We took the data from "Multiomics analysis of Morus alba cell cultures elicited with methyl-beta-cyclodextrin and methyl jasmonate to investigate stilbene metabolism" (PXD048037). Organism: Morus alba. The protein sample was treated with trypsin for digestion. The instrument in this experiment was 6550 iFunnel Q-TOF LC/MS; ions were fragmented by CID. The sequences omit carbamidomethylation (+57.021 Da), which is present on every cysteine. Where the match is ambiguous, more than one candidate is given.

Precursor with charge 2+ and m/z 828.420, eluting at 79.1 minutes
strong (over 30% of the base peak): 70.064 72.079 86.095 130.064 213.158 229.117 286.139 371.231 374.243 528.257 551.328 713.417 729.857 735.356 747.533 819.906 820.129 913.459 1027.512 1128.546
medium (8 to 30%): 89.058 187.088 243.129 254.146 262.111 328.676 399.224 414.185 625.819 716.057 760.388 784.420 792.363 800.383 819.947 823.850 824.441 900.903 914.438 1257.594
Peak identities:
y3: 374.243
y7: 914.438
y8: 1027.512
y9: 1128.546
y10: 1257.594
b2: 229.117
b3: 286.139
b4: 399.224
b5: 528.257
a4: 371.231
precursor-17^2: 819.906
immonium V: 72.079
immonium L/I: 86.095
First choice: VEGLETLDYFDNLK
Confidence: strong
Lower-ranked matches: none found
Mods: none
Molecular formula: C75H114N16O26
Calculated mass: 1654.8090 Da
Protein: glucose-6-phosphate 1-epimerase (L484_016733, W9QVI3)
Protein positions: 199-212